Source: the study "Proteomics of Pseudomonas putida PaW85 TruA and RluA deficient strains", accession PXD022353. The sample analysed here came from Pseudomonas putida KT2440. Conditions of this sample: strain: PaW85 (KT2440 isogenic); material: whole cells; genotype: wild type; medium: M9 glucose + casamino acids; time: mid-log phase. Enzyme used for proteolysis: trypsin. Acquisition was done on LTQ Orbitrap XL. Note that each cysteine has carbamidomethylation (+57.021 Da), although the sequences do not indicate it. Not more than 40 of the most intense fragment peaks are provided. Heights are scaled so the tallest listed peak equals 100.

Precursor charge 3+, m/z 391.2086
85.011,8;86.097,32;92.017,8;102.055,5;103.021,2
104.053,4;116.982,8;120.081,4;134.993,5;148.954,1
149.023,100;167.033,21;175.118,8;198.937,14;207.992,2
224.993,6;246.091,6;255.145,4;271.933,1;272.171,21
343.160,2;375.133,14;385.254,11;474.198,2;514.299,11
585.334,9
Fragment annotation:
175.118	y1 +R
272.171	y2 +P
385.254	y3 +I
514.299	y4 +E
585.334	y5 +A
246.091	b2 +MN
375.133	b3 +E
474.198	b4 +V
255.145	y2-17
343.160	int. NEV
86.097	immonium L/I
102.055	immonium E
104.053	immonium M
Putative peptide: MNEVLAEIPR
Confidence in the match: confident
Modified residues: none
Formula: C50H86N14O16S
Theoretical neutral mass: 1170.6067 Da
Share of listed intensity explained: 42%
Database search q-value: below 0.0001
Species: Pseudomonas putida
Stretches of unproven order: M1-N2